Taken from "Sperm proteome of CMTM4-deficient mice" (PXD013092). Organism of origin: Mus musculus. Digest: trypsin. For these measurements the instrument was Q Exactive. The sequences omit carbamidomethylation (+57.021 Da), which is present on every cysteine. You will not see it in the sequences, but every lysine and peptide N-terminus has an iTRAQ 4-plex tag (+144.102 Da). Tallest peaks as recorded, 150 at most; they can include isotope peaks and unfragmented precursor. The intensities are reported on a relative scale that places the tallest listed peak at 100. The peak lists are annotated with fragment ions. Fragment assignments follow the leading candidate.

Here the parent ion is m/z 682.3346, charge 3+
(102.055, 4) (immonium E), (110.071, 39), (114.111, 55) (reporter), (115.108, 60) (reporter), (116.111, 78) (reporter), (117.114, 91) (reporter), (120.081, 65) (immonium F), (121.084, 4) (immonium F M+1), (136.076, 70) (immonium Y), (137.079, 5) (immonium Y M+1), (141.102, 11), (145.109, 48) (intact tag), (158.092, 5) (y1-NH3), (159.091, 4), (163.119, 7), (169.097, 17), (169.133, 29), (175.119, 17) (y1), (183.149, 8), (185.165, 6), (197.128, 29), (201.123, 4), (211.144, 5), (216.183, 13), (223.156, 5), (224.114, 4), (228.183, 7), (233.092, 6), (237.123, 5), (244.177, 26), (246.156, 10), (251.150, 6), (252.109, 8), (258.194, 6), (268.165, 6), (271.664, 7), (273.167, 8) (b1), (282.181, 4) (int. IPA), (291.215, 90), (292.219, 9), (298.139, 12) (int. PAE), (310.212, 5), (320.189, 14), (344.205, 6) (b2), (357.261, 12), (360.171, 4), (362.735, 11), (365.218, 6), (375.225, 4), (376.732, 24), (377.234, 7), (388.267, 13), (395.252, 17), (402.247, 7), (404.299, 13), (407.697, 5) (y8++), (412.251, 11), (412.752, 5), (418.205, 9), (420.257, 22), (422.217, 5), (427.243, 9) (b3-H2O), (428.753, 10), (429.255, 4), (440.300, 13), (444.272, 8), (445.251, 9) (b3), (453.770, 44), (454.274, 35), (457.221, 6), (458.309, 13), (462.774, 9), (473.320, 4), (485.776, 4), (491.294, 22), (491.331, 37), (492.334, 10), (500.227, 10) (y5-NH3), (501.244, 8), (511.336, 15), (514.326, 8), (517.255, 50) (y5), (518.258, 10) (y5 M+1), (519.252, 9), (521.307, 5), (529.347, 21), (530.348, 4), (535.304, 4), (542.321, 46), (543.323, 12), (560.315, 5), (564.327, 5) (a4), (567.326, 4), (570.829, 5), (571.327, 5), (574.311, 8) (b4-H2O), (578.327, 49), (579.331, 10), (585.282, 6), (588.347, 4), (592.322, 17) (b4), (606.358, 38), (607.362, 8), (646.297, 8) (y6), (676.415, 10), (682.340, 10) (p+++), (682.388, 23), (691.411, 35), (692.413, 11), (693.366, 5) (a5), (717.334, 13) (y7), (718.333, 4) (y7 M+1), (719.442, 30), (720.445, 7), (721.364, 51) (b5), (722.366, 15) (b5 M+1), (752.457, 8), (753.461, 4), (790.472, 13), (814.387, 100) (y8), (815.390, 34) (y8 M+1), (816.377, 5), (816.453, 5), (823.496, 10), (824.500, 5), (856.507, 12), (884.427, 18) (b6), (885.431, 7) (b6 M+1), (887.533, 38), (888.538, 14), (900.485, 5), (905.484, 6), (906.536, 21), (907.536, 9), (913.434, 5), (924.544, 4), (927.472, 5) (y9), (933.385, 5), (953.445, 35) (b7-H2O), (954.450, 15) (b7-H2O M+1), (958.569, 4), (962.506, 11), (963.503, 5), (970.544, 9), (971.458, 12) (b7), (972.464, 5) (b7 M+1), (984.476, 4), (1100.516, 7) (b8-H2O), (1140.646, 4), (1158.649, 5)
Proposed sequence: QATFEYSFIPAEPMGGR (prob. 99%)
Mass error: -1.3 ppm | Matched intensity: 42% | Protein match: Translocon-associated protein subunit alpha (Ssr1, Q9CY50) | Residues: 151-167 | Organism: Mus musculus